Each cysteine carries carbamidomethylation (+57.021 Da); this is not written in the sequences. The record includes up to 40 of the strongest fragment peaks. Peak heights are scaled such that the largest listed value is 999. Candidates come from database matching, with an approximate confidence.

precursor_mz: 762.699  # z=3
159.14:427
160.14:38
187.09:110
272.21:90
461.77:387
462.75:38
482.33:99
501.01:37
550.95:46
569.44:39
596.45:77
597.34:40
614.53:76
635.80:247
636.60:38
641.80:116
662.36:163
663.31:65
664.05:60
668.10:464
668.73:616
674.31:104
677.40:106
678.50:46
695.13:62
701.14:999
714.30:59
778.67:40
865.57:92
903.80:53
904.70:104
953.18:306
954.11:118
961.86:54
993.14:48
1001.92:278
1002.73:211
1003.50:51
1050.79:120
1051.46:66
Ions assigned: y(18)+++ or y(19)-H3PO4+++ (701.14) | y(17)+++ (668.73) | a(2)+ (159.14) | y(17)-H3PO4++ or y(16)++ (953.18) | y(17)++ or y(18)-H3PO4++ (1001.92) | b(12)++ (662.36) | y(18)++ (1050.79) | b(2)+ (187.09) | y(4)+ (482.33) | y(8)-H3PO4+ (865.57) | y(2)+ (272.21) | y(5)+ (596.45) | y(11)-H3PO4++ (614.53) | y(15)++ (903.80) | y(17)-H2O++ (993.14) | y(9)++ (550.95) | y(5)+ isotope (597.34) | y(7)-H3PO4+ (778.67)
Ranked matches:
1. SVPPVARSS[Phospho]PQHSLS[Phospho]NPLPR 0.55
2. SVPPVARSS[Phospho]PQHS[Phospho]LSNPLPR 0.20
3. SVPPVARS[Phospho]SPQHSLS[Phospho]NPLPR 0.15
4. SVPPVARS[Phospho]SPQHS[Phospho]LSNPLPR 0.05
The fragments leave the site open.
Precursor neutral mass: 2285.075 Da

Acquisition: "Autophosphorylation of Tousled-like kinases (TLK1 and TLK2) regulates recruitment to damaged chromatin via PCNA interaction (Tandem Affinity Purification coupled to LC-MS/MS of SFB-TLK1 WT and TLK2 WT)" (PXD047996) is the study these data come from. Organism: Homo sapiens. The study asks how Tousled-like kinases TLK1 and TLK2 are recruited to damaged chromatin. This dataset holds tandem affinity purification mass spectrometry of tagged wild-type TLK1 and TLK2 expressed in HEK293T cells to identify their interaction partners. SFB-tagged bait transfected into HEK293T; streptavidin then S-protein tandem affinity purification; short in-gel trypsin digestion; C18 nanoLC (Xselect CSH, 100 min) on Orbitrap Fusion, top-10 DDA with HCD, ion-trap MS2. Sample conditions: strain: HEK293T; material: cell lysate, soluble fraction; genotype: overexpression of SFB-tagged TLK2 wild type; treatment: bait SFB-TLK2; time: 24 hours after transfection; medium: DMEM with 10% fetal bovine serum; extract: tandem affinity purification (streptavidin, S-protein). Data acquired on Orbitrap Fusion. Fragments were measured at unit resolution, so match them within 0.5 m/z.